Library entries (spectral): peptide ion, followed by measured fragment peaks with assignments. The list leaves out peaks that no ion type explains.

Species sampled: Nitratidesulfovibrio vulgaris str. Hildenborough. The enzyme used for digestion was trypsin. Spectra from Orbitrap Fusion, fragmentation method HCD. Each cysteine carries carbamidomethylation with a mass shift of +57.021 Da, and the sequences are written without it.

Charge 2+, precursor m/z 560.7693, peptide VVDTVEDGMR
171.1499 58% "a2"
175.1189 2% "y1"
199.1451 19% "b2"
217.0817 2% "int(DT)"
296.1616 4% "b3-H2O"
314.1726 41% "b3"
363.1821 24% "y3"
397.2098 4% "b4-H2O"
478.2103 5% "y4"
607.2537 20% "y5"
706.3217 12% "y6"
807.3710 29% "y7"
904.3870 11% "y8-H2O"
905.3794 3% "y8-NH3"
922.3976 100% "y8"
1021.4625 16% "y9"
Confidence: 99%

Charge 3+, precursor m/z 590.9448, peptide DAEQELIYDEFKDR
101.0716 10% "imm(Q)"
102.0553 8% "imm(E)"
120.0812 4% "imm(F)"
136.0762 22% "imm(Y)"
159.0771 91% "a2"
175.1196 33% "y1"
187.0722 58% "b2"
199.1815 13% "int(LI-CO)"
201.0877 4% "int(AE)"
215.1398 17% "int(EL-CO)"
227.1759 5% "int(LI)"
240.0989 28% "int(EQ-H2O)"
243.1350 15% "int(EL)"
258.1097 29% "int(EQ)"
279.0985 6% "int(YD)"
290.1468 14% "y2"
298.1050 5% "b3-H2O"
316.1146 13% "b3"
369.1419 22% "int(EQE-H2O)"
387.1536 4% "int(EQE)"
405.1936 6% "y6++"
426.1647 4% "b4-H2O"
486.7260 42% "y7++"
543.2682 24% "y8++"
565.3106 24% "y4"
599.8122 8% "y9++"
664.3315 6% "y10++"
694.3582 34% "y5"
719.3574 19% "y11-H2O++"
719.8553 21% "y11-H2O++ isotope"
809.3831 39% "y6"
972.4453 100% "y7"
1085.5284 35% "y8"
1198.6119 16% "y9"
Confidence: 99%

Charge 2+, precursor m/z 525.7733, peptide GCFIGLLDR
120.0812 58% "imm(F)"
175.1195 49% "y1"
218.0605 51% "b2"
403.2304 17% "y3"
573.3380 100% "y5"
686.4225 53% "y6"
833.4940 87% "y7"
Confidence: 99%